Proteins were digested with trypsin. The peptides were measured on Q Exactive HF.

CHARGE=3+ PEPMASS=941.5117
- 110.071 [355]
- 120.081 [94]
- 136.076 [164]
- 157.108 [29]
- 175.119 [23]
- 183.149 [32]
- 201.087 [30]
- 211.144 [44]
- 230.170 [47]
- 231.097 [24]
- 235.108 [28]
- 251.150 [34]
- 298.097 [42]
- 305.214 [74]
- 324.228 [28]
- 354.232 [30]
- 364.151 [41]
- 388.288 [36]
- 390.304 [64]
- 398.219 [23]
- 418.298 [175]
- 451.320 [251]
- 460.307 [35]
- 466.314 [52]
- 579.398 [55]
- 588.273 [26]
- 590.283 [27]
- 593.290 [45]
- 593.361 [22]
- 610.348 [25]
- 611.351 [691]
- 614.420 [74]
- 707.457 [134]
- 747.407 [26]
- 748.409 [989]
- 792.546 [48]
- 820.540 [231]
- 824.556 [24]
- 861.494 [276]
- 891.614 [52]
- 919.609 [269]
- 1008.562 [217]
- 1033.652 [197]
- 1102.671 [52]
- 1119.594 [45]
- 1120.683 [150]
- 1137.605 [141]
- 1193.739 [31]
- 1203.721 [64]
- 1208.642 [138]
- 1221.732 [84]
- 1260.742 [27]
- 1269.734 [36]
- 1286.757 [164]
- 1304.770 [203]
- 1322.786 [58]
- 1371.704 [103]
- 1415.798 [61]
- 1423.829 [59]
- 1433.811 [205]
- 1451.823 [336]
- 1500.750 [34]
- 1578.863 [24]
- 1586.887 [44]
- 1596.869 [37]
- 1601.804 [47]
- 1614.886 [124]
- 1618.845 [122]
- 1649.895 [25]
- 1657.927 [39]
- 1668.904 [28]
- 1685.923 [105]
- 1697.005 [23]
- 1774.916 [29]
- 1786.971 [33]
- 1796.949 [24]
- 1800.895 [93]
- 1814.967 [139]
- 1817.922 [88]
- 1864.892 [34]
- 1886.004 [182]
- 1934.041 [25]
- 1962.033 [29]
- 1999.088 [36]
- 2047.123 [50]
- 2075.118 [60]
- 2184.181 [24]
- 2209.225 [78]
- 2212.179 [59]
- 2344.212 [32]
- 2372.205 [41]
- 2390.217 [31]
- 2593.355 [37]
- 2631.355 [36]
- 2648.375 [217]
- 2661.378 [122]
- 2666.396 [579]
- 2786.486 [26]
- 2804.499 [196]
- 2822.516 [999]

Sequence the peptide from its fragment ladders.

Precursor m/z = 941.5117, charge = 3+, neutral mass = 2821.513 Da.

y series (read from the C-terminus; start 19.018, water plus a proton):
y1 451.320: +432.302 = K(+304.21)
y2 611.351: +160.031 = C(+57.02)
y3 748.409: +137.058 = H
y4 861.494: +113.085 = L/I
y5 1008.562: +147.068 = F
y6 1137.605: +129.043 = E
y7 1208.642: +71.037 = A
y8 1371.704: +163.062 = Y
y9 1500.750: +129.046 = E
y10 1601.804: +101.054 = T
Intact peptide (MH+) less the final y ion: 1220.72 = an unassigned stretch

For the b series, read from the N-terminus and start from a proton (1.007):
b 466.314: +465.307 = an unassigned stretch
b 579.398: +113.084 = L/I
b 707.457: +128.059 = Q
b 820.540: +113.083 = L/I
b 919.609: +99.069 = V
b 1033.652: +114.043 = N
b 1120.683: +87.031 = S
b 1221.732: +101.049 = T
b 1322.786: +101.054 = T
b 1451.823: +129.037 = E
b 1614.886: +163.063 = Y
b 1685.923: +71.037 = A
b 1814.967: +129.044 = E
b 1962.033: +147.066 = F
b 2075.118: +113.085 = L/I
b 2212.179: +137.061 = H
b 2372.205: +160.026 = C(+57.02)
Last b ion to MH+ minus water: 432.30 = K(+304.21)

These singly charged ions give only part of the sequence: [gap 465.307]LQLVNSTTEYAEFLHC(+57.02)K(+304.21). Any L could be I.

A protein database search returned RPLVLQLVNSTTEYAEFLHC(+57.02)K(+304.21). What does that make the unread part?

465.307 Da is RPLV, whose residues add up to 465.306.
The peptide's calculated mass is 2821.512 Da.

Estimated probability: 0.99
Interpreted peaks:
110.071 → Imm-H
120.081 → Imm-F
136.076 → Imm-Y
175.119 → b3-18^2
183.149 → PL-28 internal
201.087 → AE internal
211.144 → PL internal
231.097 → TE internal
235.108 → YA internal
251.150 → LH internal
298.097 → HC(+57.02) internal
305.214 → whole tag
354.232 → b6^2
364.151 → EYA internal
398.219 → FLH internal
451.320 → y1
460.307 → b8^2
466.314 → b4
579.398 → b5
611.351 → y2
707.457 → b6
748.409 → y3
792.546 → a7
820.540 → b7
861.494 → y4
891.614 → a8
919.609 → b8
1008.562 → y5
1033.652 → b9
1102.671 → b10-18
1119.594 → y6-18
1120.683 → b10
1137.605 → y6
1193.739 → a11
1203.721 → b11-18
1208.642 → y7
1221.732 → b11
1304.770 → b12-18
1322.786 → b12
1371.704 → y8
1423.829 → a13
1433.811 → b13-18
1451.823 → b13
1500.750 → y9
1586.887 → a14
1596.869 → b14-18
1601.804 → y10
1614.886 → b14
1657.927 → a15
1668.904 → b15-17
1685.923 → b15
1786.971 → a16
1796.949 → b16-18
1814.967 → b16
1934.041 → a17
1962.033 → b17
2047.123 → a18
2075.118 → b18
2184.181 → a19
2212.179 → b19
2344.212 → a20
2372.205 → b20
2666.396 → y20
2822.516 → precursor